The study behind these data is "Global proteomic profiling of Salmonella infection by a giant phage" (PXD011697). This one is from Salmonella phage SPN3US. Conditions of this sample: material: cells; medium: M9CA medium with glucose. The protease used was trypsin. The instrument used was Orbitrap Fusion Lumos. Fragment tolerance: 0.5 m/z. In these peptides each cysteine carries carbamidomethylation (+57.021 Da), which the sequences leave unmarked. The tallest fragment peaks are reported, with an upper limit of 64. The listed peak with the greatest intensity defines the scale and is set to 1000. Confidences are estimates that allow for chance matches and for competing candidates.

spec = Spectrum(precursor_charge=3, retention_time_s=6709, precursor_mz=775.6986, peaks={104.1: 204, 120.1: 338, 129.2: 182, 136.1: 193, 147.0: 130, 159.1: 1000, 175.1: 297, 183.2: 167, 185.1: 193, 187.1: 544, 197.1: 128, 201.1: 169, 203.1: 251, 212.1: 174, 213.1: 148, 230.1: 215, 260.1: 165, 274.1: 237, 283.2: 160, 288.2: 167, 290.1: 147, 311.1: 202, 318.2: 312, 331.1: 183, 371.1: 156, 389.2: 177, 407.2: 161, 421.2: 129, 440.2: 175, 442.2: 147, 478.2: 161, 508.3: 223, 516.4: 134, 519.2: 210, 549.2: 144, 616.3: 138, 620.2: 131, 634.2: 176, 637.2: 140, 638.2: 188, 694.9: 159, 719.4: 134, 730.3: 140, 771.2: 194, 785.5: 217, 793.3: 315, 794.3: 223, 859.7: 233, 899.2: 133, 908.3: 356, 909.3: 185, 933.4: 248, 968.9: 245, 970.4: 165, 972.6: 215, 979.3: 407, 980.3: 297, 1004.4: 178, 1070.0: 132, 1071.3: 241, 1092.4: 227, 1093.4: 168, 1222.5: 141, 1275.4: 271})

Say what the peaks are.
147.0 (y1 +K), 519.2 (y4 +GWE), 260.1 (y4 2+), 634.2 (y5 +D), 771.2 (y6 +H), 899.2 (y7 +Q), 970.4 (y8 +A), 1275.4 (y11 +GFT), 638.2 (y11 2+), 694.9 (y12 2+ +L), 730.3 (y13 2+ +A), 933.4 (y16 2+ +FMQ), 968.9 (y17 2+ +A), 1004.4 (y18 2+ +A), 1070.0 (y19 2+ +M), 187.1 (b2 +SV), 318.2 (b3 +M), 389.2 (b4 +A), 785.5 (y14-H2O 2+), 371.1 (b4-H2O), 442.2 (b5-H2O), 290.1 (a3), 104.1 (imm. M), 120.1 (imm. F)

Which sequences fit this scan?
- SVMAAFMQALGFTAQHDGWEK, probability 99%

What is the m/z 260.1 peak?
mz=260.1; ion=y4 2+; description=the last 4 residues (GWEK), charge 2+

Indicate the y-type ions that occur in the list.
y1, y4, y5, y6, y7, y8, y11, y12, y13, y16, y17, y18 and y19.